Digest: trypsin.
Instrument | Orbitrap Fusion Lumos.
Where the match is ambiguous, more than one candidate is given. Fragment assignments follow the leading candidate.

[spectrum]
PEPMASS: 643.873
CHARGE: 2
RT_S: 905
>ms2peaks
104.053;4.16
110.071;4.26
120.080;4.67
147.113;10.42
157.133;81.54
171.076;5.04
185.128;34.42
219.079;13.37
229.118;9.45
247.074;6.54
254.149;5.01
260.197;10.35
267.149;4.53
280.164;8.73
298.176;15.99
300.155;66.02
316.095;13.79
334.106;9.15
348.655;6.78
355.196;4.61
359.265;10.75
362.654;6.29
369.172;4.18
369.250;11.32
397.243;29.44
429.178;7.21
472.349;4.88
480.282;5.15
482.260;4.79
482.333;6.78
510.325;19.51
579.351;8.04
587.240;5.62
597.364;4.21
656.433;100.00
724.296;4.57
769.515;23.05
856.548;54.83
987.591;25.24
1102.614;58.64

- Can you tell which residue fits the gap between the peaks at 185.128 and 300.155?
  Observed 115.027, residue mass 115.027, matched to aspartate (D).

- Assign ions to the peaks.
  656.43 = y6+; 157.13 = a2+; 300.16 = b3+; 1102.61 = y10+; 856.55 = y8+; 185.13 = b2+; 397.24 = internal-PSLV; 987.59 = y9+; 769.52 = y7+; 510.33 = internal-PSLVL; 298.18 = internal-SLP; 316.10 = internal-DMS-H2O; 219.08 = internal-MS; 359.27 = y3+; 147.11 = y1+; 260.20 = y2+; 229.12 = internal-LD; 334.11 = internal-DMS; 280.16 = internal-SLP-H2O; 247.07 = internal-DM; 472.35 = y4+; 104.05 = M immonium

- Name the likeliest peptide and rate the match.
  ALDMSLPSLVLK
Match confidence: firm, 99%

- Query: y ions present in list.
  y1, y2, y3, y4, y6, y7, y8, y9 and y10.

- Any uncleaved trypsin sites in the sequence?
  It has none.